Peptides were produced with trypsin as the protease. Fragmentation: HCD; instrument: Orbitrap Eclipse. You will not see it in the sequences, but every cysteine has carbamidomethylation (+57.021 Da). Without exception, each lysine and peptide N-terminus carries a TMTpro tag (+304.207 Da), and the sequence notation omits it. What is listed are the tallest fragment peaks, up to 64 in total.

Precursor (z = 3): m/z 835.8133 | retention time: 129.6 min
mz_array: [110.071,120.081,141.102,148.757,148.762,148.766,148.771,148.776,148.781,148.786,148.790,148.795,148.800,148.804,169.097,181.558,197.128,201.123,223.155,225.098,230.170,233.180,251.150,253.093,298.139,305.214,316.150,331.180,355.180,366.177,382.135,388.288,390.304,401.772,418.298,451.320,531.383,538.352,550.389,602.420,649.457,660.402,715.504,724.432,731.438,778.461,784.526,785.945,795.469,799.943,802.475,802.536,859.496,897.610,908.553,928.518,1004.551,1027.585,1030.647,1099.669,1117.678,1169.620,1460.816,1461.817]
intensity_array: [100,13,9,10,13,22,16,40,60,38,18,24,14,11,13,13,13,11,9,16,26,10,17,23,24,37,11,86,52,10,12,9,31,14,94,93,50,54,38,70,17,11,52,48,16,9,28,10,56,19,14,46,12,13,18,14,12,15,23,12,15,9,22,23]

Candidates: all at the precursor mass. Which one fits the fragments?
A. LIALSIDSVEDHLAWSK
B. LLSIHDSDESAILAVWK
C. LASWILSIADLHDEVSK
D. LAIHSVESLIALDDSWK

LIALSIDSVEDHLAWSK, candidate A.

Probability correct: 99%
Marked peaks:
- 110.071: imm(H)
- 201.123: internal LS
- 223.155: internal HL-CO
- 225.098: internal DH-CO
- 251.150: internal HL
- 253.093: internal DH
- 298.139: internal SID-H2O
- 305.214: tag ion
- 316.150: internal SID
- 366.177: internal DHL
- 382.135: internal EDH
- 390.304: a1
- 418.298: b1
- 451.320: y1
- 531.383: b2
- 538.352: y2
- 602.420: b3
- 715.504: b4
- 724.432: y3
- 784.526: b5-H2O
- 795.469: y4
- 802.536: b5
- 897.610: b6-H2O
- 908.553: y5
- 1030.647: b7
- 1099.669: b8-H2O
- 1117.678: b8
- 1460.816: b11
- 1461.817: b11 isotope